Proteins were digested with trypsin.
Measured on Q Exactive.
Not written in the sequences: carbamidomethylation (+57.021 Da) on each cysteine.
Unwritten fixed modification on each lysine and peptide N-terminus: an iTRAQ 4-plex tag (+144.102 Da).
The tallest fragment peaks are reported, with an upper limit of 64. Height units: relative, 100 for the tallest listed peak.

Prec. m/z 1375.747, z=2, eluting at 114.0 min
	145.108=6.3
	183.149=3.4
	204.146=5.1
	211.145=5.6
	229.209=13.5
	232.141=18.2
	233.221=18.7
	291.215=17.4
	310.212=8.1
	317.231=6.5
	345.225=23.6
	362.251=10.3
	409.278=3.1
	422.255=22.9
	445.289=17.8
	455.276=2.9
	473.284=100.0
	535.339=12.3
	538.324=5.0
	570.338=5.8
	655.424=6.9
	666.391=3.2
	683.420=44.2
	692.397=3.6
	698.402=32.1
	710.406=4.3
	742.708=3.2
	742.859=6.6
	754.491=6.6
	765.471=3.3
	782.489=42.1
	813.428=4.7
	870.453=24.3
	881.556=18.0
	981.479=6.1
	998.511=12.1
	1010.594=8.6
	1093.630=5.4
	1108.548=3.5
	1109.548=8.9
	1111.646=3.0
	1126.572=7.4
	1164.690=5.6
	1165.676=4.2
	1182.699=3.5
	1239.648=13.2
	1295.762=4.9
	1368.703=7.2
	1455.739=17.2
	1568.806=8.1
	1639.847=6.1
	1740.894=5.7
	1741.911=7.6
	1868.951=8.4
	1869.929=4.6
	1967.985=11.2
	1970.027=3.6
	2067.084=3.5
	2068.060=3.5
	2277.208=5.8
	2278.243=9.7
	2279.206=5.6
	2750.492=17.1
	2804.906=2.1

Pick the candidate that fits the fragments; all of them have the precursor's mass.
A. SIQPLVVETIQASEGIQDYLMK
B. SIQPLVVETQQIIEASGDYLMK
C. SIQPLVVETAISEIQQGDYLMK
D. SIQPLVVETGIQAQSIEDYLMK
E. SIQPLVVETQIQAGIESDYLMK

C; SIQPLVVETAISEIQQGDYLMK. Matches (b and y ions) = 19 for A, 20 for B, 26 for C, 19 for D and 19 for E.

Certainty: secure, 99%
Annotated peaks:
m/z 145.108: cleaved tag
m/z 183.149: int(PL-CO)
m/z 204.146: a1
m/z 211.145: int(PL)
m/z 232.141: b1
m/z 291.215: y1
m/z 310.212: int(PLV)
m/z 317.231: a2
m/z 345.225: b2
m/z 409.278: int(PLVV)
m/z 422.255: y2
m/z 445.289: a3
m/z 455.276: b3-H2O
m/z 473.284: b3
m/z 535.339: y3
m/z 538.324: int(PLVVE)
m/z 570.338: b4
m/z 655.424: a5
m/z 666.391: b5-NH3
m/z 683.420: b5
m/z 698.402: y4
m/z 754.491: a6
m/z 765.471: b6-NH3
m/z 782.489: b6
m/z 813.428: y5
m/z 870.453: y6
m/z 881.556: b7
m/z 981.479: y7-NH3
m/z 998.511: y7
m/z 1010.594: b8
m/z 1093.630: b9-H2O
m/z 1108.548: y8-H2O
m/z 1109.548: y8-NH3
m/z 1111.646: b9
m/z 1126.572: y8
m/z 1239.648: y9
m/z 1295.762: b11
m/z 1368.703: y10
m/z 1455.739: y11
m/z 1568.806: y12
m/z 1639.847: y13
m/z 1740.894: y14
m/z 1741.911: y14 isotope
m/z 1869.929: y15
m/z 2068.060: y17
m/z 2750.492: parent